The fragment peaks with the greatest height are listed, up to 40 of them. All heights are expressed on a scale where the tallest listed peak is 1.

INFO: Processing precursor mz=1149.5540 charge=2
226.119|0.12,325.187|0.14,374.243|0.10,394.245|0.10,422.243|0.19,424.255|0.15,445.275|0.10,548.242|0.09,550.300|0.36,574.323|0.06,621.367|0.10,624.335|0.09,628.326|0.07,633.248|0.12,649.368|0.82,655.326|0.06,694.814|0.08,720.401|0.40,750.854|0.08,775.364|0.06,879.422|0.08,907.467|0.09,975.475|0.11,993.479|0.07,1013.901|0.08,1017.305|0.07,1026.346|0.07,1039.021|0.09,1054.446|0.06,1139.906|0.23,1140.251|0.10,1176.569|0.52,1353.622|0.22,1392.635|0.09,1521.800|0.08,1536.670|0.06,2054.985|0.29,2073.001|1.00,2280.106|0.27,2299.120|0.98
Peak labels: 374.243 is y4, 445.275 is y5 +A, 574.323 is y6 +E, 907.467 is y8 +FW, 1176.569 is y11 +PDG, 1392.635 is y13 +SE, 2073.001 is y20, 226.119 is b2 +(+26)-AQ, 422.243 is b4 +PV, 550.300 is b5 +Q, 649.368 is b6 +V, 720.401 is b7 +A, 2054.985 is y20-H2O, 975.475 is b10-H2O, 394.245 is a4, 325.187 is int(QPV), 424.255 is int(PVQV), 624.335 is int(PVQVAE)
Candidates:
* (+26)-AQPVQVAEGSEPDGFWEALGGK (90%)
Modifications: an acetaldehyde adduct on the N-terminus
Error: -1.3 ppm
Explained intensity: 60%
Cleavages seen: 11 of 21
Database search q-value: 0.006
Protein: Gelsolin (GSN, P06396)
Protein positions: 627-648
Taxon: Homo sapiens
Neutral mass: 2297.093 Da

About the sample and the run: Source species: Homo sapiens. Digestion of the proteins employed trypsin. Instrument | timsTOF Pro. These are deconvoluted peaks, so an ion of higher charge, the precursor included, can appear at its 1+ m/z.